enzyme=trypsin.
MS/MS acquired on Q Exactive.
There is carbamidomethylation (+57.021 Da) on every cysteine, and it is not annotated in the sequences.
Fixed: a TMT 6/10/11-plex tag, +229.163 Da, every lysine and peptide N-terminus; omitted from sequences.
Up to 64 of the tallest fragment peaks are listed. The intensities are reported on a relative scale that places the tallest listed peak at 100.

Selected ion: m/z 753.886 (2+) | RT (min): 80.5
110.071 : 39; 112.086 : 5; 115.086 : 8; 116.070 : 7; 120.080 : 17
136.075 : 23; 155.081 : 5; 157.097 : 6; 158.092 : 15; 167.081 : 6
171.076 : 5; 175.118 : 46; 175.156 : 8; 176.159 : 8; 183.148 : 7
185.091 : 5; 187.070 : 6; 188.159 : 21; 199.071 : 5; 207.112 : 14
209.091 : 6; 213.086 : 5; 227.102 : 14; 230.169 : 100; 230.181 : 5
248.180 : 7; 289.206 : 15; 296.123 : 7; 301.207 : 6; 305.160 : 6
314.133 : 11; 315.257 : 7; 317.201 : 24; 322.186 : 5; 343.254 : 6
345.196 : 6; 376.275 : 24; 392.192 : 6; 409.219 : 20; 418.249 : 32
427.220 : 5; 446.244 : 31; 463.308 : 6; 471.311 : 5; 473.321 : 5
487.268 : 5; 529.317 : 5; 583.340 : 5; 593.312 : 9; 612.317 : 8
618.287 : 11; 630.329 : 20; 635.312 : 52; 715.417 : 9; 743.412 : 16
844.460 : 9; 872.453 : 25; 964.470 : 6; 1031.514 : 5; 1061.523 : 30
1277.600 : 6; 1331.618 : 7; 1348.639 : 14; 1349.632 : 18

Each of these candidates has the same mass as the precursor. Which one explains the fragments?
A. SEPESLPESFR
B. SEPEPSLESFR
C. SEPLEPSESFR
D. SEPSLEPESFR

D
A count of matched b and y ions gives 9 for A, 7 for B, 7 for C and 11 for D.

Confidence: 99%
Peaks accounted for: 230.17: intact tag, 635.31: y(5), 175.12: y(1), 418.25: a(2), 446.24: b(2), 1061.52: y(9), 872.45: b(6), 317.20: b(1), 630.33: b(4), 409.22: y(3), 120.08: F immonium, 743.41: b(5), 158.09: y(1)-NH3, 289.21: a(1), 227.10: EP internal, 618.29: y(5)-NH3, 314.13: EPS internal, 844.46: a(6), 715.42: a(5), 612.32: b(4)-H2O, 296.12: EPS-H2O internal, 305.16: y(2)-NH3, 167.08: PS-H2O internal, 964.47: y(8), 209.09: EP-H2O internal, 392.19: y(3)-NH3, 157.10: PS-CO internal, 112.09: R-NH3 immonium, 185.09: PS internal, 322.19: y(2), 427.22: EPSL internal